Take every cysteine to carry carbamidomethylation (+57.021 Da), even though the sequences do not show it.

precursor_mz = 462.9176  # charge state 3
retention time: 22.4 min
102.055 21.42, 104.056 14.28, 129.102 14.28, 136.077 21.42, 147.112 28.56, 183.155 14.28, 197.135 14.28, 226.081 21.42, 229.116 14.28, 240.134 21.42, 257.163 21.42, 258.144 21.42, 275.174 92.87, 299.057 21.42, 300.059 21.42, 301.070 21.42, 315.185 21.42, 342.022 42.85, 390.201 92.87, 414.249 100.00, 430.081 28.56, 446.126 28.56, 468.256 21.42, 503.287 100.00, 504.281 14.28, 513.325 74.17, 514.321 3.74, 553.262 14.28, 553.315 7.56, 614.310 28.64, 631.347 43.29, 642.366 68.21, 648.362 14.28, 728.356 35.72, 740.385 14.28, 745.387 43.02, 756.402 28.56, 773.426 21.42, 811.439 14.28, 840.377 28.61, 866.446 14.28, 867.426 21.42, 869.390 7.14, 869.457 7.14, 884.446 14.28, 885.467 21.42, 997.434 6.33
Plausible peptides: {"KWVVENQIDQK": "99%"}
Modified residues: none
Chemical formula: C62H99N17O19
Calculated mass: 1385.7303 Da
Precursor error: +0.5 ppm
Explained intensity: 64%
Cleavages seen: 9 of 10
Protein: Adenylyl cyclase-associated protein (LOC101497226, A0A1S2YNB9)
Protein's organism: Cicer arietinum
Order taken from the database: K1-W2
Marked peaks: imm. E at 102.055, y1-H2O at 129.102, y1 at 147.112, b4(2+) at 257.163, y2-NH3 at 258.144, y2 at 275.174, b2 at 315.185, y3 at 390.201, b3 at 414.249, y4 at 503.287, b4 at 513.325, y5-NH3 at 614.310, y5 at 631.347, b5 at 642.366, y6-NH3 at 728.356, y6 at 745.387, b6 at 756.402, b7-H2O at 866.446, b7-NH3 at 867.426

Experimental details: Biological source: Cicer arietinum. Phosphoproteome study of chickpea seeds across three sequential developmental phases (nutrient synthesis, accumulation and utilization), spanning the photoheterotrophic developing seed to mature and germinating seeds. TiO2-enriched phosphopeptides from each phase were analysed in triplicate. The digest was prepared with trypsin. Instrument | TripleTOF 6600.